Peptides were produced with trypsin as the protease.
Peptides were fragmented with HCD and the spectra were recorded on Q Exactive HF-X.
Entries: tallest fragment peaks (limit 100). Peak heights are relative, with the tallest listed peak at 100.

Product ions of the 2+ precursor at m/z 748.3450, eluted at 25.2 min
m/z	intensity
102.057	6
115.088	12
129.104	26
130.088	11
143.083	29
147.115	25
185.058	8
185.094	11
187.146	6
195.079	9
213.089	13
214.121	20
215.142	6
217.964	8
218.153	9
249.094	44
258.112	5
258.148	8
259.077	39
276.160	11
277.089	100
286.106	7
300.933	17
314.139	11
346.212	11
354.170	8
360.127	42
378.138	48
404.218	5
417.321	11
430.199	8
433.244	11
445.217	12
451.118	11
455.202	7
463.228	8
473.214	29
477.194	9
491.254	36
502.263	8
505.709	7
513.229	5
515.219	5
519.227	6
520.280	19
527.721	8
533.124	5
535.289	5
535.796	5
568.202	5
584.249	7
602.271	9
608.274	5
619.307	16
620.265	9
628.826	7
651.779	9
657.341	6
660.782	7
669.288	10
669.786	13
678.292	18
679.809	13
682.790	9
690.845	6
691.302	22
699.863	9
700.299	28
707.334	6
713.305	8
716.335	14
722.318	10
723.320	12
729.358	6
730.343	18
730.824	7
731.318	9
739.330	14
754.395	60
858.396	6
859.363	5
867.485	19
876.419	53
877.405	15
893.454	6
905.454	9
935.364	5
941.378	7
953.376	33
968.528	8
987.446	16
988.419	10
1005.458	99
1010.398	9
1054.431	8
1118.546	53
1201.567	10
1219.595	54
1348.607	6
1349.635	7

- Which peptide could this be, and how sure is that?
  M[Oxidation]ETIEEQQSQEK (0.99)

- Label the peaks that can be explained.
  immonium E at 102.057, y1-H2O at 129.104, y1-NH3 at 130.088, y1 at 147.115, internal-TI-CO at 187.146, b2-CH4SO at 213.089, internal-TI at 215.142, a2 at 249.094, internal-EQ at 258.112, y2-H2O at 258.148, b2-H2O at 259.077, y2 at 276.160, b2 at 277.089, b3-CH4SO at 314.139, b3-H2O at 360.127, b3 at 378.138, y3 at 404.218, y7-NH3++ at 430.199, b4-H2O at 473.214, y4 at 491.254, internal-EEQQ at 515.219, y5 at 619.307, b5 at 620.265, y6-H2O at 729.358, y6-NH3 at 730.343, precursor-H2O++ at 739.330, y7-H2O at 858.396, b7-H2O at 859.363, y7 at 876.419, y8-H2O at 987.446, b8-NH3 at 988.419, y8 at 1005.458, y9 at 1118.546, y10-H2O at 1201.567, y10 at 1219.595